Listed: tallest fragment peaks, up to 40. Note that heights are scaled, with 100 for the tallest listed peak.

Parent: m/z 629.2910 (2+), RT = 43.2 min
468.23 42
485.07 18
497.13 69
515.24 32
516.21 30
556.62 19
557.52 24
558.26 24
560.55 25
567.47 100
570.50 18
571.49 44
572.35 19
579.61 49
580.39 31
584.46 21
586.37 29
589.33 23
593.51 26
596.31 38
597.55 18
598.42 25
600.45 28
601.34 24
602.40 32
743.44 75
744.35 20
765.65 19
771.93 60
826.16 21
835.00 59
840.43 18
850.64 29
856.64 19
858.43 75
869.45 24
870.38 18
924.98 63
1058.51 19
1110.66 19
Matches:
1) QAAEN[Deamidated]FQGYTK	probable
Modified residues: deamidation on N5; Formula: C55H80N14O20; Precursor mass error: +0.1 ppm; Matched intensity: 24%; Protein: Small ribosomal subunit protein uS2 (rpsB, Q601Z3); Organism: Mesomycoplasma hyopneumoniae; Neutral mass: 1256.567 Da
What each peak is:
468.23 42 y4
485.07 18 ?
497.13 69 ?
515.24 32 b5
516.21 30 ?
556.62 19 ?
557.52 24 ?
558.26 24 ?
560.55 25 ?
567.47 100 ?
570.50 18 ?
571.49 44 ?
572.35 19 ?
579.61 49 ?
580.39 31 ?
584.46 21 ?
586.37 29 ?
589.33 23 ?
593.51 26 ?
596.31 38 y5
597.55 18 ?
598.42 25 ?
600.45 28 ?
601.34 24 ?
602.40 32 ?
743.44 75 y6
744.35 20 y6 M+1
765.65 19 ?
771.93 60 ?
826.16 21 ?
835.00 59 ?
840.43 18 y7-H2O
850.64 29 ?
856.64 19 ?
858.43 75 y7
869.45 24 ?
870.38 18 ?
924.98 63 ?
1058.51 19 y9
1110.66 19 ?

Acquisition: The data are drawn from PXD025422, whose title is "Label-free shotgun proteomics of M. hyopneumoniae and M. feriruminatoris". Organisms in this study: Mesomycoplasma hyopneumoniae 232 and Mycoplasma feriruminatoris. Sample details: strain: 232; material: cells; medium: Hayflick medium without glucose with 0.5% sodium pyruvate; time: 48 h growth. The sample was digested using trypsin. For these measurements the instrument was LTQ Orbitrap Velos and fragmentation was done by CID. The fragment scans are low resolution (about ±0.5 m/z).